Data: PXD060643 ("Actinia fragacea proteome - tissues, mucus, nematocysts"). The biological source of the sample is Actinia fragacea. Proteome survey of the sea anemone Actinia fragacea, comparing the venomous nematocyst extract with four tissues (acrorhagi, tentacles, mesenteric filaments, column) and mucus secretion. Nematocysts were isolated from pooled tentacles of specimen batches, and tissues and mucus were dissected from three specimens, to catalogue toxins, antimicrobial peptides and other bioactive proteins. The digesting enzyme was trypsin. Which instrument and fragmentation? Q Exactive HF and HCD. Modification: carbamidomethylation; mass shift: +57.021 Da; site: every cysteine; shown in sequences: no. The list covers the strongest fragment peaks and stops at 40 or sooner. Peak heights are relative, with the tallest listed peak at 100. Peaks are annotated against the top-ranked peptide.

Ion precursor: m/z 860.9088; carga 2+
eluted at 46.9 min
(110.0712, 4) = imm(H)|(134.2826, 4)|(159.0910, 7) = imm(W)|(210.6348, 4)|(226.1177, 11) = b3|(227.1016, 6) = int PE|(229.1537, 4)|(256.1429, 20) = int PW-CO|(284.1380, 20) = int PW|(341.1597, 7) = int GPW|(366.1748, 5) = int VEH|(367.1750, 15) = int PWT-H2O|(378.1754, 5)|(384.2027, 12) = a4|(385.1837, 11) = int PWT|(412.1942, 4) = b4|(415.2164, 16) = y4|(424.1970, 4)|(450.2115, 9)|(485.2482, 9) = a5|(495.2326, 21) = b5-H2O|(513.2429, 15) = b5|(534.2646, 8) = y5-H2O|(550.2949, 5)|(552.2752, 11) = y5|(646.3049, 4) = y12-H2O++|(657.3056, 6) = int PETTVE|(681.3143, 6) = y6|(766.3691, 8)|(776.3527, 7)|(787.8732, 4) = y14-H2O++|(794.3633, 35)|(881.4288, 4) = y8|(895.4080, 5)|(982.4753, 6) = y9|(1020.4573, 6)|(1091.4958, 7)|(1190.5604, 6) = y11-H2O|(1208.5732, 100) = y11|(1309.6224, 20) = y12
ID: AGPWTPETTVEHPEAV - confident
Elemental formula: C77H113N19O26; Calculated monoisotopic mass: 1719.8104 Da; Matched intensity: 78%; Bond coverage: 8 of 15; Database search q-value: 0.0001; Source protein: Betaine--homocysteine S-methyltransferase 1-like isoform X1 (LOC116297504, A0A6P8I1E8); Specificity: one end was not made by the enzyme